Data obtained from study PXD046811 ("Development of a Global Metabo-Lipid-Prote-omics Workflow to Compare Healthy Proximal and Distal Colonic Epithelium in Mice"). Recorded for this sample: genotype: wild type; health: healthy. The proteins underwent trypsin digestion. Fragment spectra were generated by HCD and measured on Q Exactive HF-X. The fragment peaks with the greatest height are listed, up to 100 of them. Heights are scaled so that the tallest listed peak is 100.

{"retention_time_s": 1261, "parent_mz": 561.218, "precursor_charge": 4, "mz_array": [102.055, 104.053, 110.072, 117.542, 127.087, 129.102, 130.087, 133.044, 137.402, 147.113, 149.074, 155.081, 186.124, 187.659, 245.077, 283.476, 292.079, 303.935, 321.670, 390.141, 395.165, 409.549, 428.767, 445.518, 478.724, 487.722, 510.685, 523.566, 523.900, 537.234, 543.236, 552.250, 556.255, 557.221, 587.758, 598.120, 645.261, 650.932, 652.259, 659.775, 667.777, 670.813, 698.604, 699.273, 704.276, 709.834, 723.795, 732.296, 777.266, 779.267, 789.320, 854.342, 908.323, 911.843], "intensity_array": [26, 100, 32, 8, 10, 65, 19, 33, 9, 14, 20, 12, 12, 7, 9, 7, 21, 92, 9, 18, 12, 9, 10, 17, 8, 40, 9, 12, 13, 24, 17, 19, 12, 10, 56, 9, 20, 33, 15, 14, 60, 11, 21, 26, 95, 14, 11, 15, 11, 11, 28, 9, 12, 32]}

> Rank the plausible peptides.
MC(+57.02)KDEDEC(+57.02)AEGKHDC(+57.02)TEK, probability 99%

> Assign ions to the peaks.
104.053 -> M immonium, 704.276 -> y17+++, 129.102 -> y1-H2O, 667.777 -> y11++, 587.758 -> y10++, 487.722 -> y8++, 133.044 -> C(cam) immonium, 650.932 -> y16+++, 110.072 -> H immonium, 911.843 -> y15++, 789.320 -> y6, 102.055 -> E immonium, 537.234 -> y4, 292.079 -> b2, 130.087 -> y1-NH3, 552.250 -> y9++, 390.141 -> b6++, 543.236 -> y9-H2O++, 445.518 -> y11+++, 732.296 -> y12++, 652.259 -> y5, 147.113 -> y1, 395.165 -> y6++, 908.323 -> b7, 186.124 -> internal-GK, 779.267 -> b6, 723.795 -> y12-NH3++, 245.077 -> internal-DE, 854.342 -> y14++, 478.724 -> y8-H2O++

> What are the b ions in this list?
b2, b6 and b7.

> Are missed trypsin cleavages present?
The missed-cleavage count is 2, with no cut after K3 and K12.

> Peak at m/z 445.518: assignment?
mz=445.518; ion=y11+++; description=the last 11 residues (CAEGKHDCTEK), charge 3+